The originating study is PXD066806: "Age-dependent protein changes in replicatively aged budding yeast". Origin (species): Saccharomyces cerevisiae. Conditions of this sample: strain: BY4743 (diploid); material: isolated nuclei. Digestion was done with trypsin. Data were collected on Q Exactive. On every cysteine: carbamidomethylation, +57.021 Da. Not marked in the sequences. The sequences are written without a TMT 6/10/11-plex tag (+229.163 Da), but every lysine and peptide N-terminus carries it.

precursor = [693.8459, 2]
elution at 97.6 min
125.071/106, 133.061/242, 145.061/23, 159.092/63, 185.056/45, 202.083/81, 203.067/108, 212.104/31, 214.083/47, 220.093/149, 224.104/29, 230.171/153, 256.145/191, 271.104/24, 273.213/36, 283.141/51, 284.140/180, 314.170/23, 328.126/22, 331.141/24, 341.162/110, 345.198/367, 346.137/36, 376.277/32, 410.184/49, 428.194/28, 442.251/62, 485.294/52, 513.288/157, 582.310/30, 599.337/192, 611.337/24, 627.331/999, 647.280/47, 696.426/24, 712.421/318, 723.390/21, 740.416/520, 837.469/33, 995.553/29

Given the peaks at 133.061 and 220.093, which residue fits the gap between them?
Subtraction gives 87.032, which matches the residue mass of serine (S) (87.032).

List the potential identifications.
DPANLPWGSSN
ID confidence: 99%
Competing matches: none close

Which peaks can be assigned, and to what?
133.061 [y1]; 145.061 [int(GS)]; 159.092 [immonium W]; 202.083 [y2-H2O]; 203.067 [y2-NH3]; 220.093 [y2]; 230.171 [cleaved tag]; 256.145 [int(PW-CO)]; 283.141 [int(PAN)]; 284.140 [int(PW)]; 331.141 [int(WGS)]; 341.162 [int(PWG)]; 345.198 [b1]; 346.137 [y4-H2O]; 428.194 [int(PWGS)]; 442.251 [b2]; 485.294 [a3]; 513.288 [b3]; 599.337 [a4]; 627.331 [b4]; 647.280 [y6]; 712.421 [a5]; 723.390 [b5-NH3]; 740.416 [b5]; 837.469 [b6]